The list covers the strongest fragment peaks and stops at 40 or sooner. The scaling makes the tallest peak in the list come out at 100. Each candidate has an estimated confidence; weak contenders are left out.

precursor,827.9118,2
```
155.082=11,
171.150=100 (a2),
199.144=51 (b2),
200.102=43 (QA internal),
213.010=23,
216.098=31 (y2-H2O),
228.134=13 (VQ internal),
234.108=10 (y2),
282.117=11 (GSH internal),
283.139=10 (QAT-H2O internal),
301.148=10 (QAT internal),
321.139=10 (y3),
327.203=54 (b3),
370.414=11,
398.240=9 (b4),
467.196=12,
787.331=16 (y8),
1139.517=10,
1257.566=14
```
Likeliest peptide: VVQATQQLGSHGQSQS (prob. 90%)
Modified residues: none | Molecular formula: C67H111N23O26 | Monoisotopic mass: 1653.8071 Da | Mass error: +1.2 ppm | Residues whose order the peaks leave open: T5-L8, G9-Q13, Q15-S16

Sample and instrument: The sample under study is from Microbacterium sp. LEw-1055. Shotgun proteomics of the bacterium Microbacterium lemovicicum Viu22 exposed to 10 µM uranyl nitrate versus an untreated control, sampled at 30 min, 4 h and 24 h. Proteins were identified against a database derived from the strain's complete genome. Experimental condition: strain: Viu22. The protease used was trypsin. The instrument was Q Exactive HF.